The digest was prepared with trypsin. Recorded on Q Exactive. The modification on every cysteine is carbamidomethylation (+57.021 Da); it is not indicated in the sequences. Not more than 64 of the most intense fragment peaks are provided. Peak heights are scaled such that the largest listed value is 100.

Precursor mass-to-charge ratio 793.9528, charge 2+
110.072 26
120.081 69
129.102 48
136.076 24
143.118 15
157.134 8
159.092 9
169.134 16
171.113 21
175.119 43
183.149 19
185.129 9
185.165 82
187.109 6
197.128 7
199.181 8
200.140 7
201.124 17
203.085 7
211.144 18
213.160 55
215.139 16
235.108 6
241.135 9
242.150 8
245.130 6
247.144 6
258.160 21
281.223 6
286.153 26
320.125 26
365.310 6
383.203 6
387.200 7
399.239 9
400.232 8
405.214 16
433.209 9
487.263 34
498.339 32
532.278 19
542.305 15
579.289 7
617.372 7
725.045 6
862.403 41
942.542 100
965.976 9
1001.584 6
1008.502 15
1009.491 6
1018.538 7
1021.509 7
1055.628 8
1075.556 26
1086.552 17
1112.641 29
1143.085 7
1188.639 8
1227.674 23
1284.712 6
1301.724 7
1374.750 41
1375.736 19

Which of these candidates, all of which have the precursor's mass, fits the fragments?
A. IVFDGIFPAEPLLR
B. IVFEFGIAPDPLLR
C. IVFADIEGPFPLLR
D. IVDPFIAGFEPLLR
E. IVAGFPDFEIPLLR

A

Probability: 99%
Peak labels: 175.12 -> y1, 498.34 -> y4, 942.54 -> y8, 1055.63 -> y9, 1112.64 -> y10, 1227.67 -> y11, 1374.75 -> y12, 213.16 -> b2, 532.28 -> b5, 185.17 -> a2, 143.12 -> internal-GI-28, 171.11 -> internal-GI, 183.15 -> internal-PL-28, 211.14 -> internal-PL, 245.13 -> internal-FP, 247.14 -> internal-VF, 320.13 -> internal-FDG, 433.21 -> internal-FDGI, 120.08 -> immonium F